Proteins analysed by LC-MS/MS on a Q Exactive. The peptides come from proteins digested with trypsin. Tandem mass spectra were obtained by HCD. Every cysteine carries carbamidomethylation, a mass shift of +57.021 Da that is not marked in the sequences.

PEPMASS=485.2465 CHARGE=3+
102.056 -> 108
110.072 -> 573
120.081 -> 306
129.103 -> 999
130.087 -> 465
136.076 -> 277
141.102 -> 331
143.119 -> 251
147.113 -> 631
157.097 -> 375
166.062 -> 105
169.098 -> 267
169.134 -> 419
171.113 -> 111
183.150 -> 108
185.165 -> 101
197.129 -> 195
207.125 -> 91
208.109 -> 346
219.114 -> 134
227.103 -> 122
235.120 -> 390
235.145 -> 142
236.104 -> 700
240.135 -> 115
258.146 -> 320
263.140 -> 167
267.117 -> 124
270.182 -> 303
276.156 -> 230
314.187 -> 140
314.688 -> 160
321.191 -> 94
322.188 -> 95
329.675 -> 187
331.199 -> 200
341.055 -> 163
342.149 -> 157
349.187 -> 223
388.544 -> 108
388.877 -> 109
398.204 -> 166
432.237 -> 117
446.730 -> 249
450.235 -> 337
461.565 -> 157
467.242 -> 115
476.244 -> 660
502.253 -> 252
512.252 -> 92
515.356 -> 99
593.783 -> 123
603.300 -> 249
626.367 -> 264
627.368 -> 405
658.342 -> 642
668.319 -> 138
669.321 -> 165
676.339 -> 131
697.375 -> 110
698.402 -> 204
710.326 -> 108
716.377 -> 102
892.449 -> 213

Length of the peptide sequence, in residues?
13 residues.

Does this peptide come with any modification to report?
No modifications to list.

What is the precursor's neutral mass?
From (m/z − 1.00728) × 3 we get 1452.718 Da.

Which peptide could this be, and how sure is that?
APVYMPHPETPSK
Posterior probability: 0.99
Next best: none

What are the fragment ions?
147.113 y1 | 331.199 y3 | 658.342 y6 | 329.675 y6^2 | 398.204 y7^2 | 892.449 y8 | 446.730 y8^2 | 512.252 y9^2 | 593.783 y10^2 | 461.565 y12^3 | 169.098 b2 | 129.103 y1-H2O | 130.087 y1-NH3 | 157.097 y3-H2O^2 | 141.102 a2 | 102.056 immonium E | 110.072 immonium H | 136.076 immonium Y